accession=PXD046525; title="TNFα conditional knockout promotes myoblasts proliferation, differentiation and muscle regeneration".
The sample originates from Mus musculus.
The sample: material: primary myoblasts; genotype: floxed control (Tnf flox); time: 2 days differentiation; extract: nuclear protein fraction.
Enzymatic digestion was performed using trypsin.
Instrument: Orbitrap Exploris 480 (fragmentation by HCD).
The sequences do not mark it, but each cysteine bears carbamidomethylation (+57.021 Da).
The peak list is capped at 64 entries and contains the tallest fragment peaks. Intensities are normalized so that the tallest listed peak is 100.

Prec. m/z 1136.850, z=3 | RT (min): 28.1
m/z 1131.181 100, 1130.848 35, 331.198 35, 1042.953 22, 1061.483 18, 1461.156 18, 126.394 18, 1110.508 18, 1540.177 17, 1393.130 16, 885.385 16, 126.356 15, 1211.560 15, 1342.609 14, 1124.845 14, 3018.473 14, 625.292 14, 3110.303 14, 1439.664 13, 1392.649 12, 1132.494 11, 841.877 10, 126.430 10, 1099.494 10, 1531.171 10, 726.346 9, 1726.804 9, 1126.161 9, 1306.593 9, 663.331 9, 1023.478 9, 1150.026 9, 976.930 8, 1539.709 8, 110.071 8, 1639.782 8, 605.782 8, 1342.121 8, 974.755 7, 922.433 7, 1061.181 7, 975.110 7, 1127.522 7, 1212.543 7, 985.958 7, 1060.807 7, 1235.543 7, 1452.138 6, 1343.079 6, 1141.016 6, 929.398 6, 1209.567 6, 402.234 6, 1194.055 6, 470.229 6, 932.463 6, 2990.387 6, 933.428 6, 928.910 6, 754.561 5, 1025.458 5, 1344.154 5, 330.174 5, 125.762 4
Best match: EVTSAHTAEETTSSNHSSLDLTSTCVSSSAPSK (99%)
Modifications: only the fixed ones
Chemical formula: C136H222N40O60S
Calculated mass: 3407.5271 Da
Explained intensity: 63%
Bond coverage: 18 of 32
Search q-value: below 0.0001
From protein: Forkhead box protein P1 (Foxp1, P58462)
Organism: Mus musculus
Order not fixed by the main ion series: E1-V2, S4-A5, E9-H16, C25-V26, P31-K33
Ion assignments:
1131.181	p-NH3^3
1130.848	p-H2O^3
331.198	y3
1042.953	b20^2
1461.156	y28^2
1110.508	y11
1540.177	y30^2
885.385	b17^2
1211.560	y12
625.292	b6
1439.664	y14
1392.649	y27^2
841.877	b16^2
1099.494	b21^2
1531.171	b30-NH3^2
726.346	b7
1726.804	y17
1306.593	y25^2
663.331	y7
1023.478	y10
1150.026	b22^2
976.930	b19-NH3^2
110.071	Imm-H
1639.782	y16
1342.121	y26^2
922.433	y9
1060.807	y31^3
1235.543	b24-NH3^2
1452.138	b28-NH3^2
1141.016	b22-H2O^2
402.234	y4
470.229	b5-H2O
928.910	b18^2